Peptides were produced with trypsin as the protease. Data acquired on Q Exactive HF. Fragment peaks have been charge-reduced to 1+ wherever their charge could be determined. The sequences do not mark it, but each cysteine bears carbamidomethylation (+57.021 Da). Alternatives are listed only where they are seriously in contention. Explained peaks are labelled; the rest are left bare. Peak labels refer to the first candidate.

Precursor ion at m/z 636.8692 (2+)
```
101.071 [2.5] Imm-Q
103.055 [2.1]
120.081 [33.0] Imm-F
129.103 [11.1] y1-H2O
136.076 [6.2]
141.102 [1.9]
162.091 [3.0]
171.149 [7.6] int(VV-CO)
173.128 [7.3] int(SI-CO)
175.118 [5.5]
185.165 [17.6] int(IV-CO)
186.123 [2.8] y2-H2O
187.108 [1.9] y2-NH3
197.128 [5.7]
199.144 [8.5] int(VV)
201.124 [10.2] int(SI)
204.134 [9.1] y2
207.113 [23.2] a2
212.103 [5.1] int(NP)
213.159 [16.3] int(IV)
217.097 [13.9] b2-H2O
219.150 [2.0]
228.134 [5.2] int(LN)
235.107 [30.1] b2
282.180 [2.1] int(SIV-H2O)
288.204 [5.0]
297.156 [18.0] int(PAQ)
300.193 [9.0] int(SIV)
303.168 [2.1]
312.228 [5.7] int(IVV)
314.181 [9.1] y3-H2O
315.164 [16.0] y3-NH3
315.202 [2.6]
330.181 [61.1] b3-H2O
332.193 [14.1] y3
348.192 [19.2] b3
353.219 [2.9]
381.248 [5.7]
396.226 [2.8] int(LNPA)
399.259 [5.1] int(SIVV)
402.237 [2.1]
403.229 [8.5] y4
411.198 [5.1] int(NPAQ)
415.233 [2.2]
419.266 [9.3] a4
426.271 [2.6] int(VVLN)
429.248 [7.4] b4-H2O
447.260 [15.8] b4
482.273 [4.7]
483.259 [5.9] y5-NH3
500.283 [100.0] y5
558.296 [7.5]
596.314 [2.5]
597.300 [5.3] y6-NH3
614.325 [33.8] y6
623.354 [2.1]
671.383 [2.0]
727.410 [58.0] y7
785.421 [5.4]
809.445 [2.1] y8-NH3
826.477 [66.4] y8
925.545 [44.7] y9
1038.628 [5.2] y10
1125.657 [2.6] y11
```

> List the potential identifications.
FSIVVLNPAQGK
Confidence: almost certain

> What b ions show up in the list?
b2, b3 and b4.

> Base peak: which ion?
It is y5 at m/z 500.283: the last 5 residues (PAQGK), charge 1+.

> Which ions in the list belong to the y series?
y2, y3, y4, y5, y6, y7, y8, y9, y10 and y11.